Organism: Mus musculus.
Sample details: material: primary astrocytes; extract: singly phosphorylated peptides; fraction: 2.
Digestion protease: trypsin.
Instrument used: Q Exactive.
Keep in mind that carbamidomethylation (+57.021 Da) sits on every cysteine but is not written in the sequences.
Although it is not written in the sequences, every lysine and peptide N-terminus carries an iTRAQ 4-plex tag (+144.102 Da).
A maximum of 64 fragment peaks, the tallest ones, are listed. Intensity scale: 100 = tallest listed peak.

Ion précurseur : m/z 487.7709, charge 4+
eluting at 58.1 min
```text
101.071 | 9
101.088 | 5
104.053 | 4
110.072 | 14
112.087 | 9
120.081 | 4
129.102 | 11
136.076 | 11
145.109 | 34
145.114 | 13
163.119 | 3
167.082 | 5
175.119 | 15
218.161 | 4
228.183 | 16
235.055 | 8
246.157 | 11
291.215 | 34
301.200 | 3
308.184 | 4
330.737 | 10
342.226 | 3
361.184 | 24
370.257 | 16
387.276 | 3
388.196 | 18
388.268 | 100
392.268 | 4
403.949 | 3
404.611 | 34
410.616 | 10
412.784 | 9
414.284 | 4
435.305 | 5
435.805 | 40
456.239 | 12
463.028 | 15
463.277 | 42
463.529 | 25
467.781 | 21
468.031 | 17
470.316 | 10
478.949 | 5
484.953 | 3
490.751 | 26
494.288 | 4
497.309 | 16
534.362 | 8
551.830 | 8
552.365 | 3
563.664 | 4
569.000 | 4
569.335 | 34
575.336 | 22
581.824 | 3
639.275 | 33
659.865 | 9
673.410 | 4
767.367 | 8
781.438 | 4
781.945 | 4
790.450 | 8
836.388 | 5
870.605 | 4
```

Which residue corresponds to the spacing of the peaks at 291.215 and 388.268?
Gap 97.053: proline (P), residue mass 97.053.

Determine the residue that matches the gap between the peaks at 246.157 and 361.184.
The residue matching the gap of 115.027 is aspartate (D), residue mass 115.027.

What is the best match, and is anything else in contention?
  TDYDKS(+79.97)PLKPK: confident

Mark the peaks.
  291.215 y1+
  388.268 y2+
  330.737 y3++
  387.276 y4++
  870.605 y5+
  435.805 y5++
  246.157 b1+
  361.184 b2+
  639.275 b4+
  456.239 b5++
  370.257 y2-H2O+
  470.316 y6-H3PO4++
  490.751 b6-H3PO4++
  218.161 a1+
  463.277 precursor-H3PO4++++
  136.076 immonium Y
  145.109 intact tag
  463.529 precursor-H3PO4++++ 13C